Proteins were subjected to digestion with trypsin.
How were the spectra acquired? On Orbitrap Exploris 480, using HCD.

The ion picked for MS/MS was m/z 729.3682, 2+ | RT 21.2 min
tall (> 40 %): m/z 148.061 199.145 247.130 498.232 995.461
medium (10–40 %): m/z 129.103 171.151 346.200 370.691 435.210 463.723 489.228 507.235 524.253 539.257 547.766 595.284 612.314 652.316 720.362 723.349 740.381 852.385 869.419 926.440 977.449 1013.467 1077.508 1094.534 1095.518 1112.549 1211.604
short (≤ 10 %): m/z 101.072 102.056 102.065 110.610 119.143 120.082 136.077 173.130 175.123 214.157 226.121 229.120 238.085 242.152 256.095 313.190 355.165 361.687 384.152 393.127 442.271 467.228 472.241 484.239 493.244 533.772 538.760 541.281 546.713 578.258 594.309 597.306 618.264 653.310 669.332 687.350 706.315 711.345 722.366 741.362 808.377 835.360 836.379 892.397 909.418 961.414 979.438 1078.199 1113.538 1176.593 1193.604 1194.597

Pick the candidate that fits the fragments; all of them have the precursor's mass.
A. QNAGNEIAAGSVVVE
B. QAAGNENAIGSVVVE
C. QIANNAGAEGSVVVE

Result: C, QIANNAGAEGSVVVE.

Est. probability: 99%
Labelled peaks:
y2	247.13
b11-H2O	995.46
y1	148.06
internal VV	199.15
b12-H2O	1094.53
b12	1112.55
b11	1013.47
b6-NH3	595.28
internal VV-CO	171.15
b12-NH3	1095.52
b8-NH3	723.35
b8	740.38
b9-NH3	852.39
b13	1211.60
b7-NH3	652.32
b6	612.31
b9	869.42
y3	346.20
b5-NH3	524.25
b10	926.44
p-H2O^2+	720.36
immonium E	102.06
b10-NH3	909.42
b7	669.33
b13-NH3	1194.60
b5	541.28
b2	242.15
a2	214.16
b6-H2O	594.31
b8-H2O	722.37
a1	101.07
b13-H2O	1193.60
b3	313.19
y2-H2O	229.12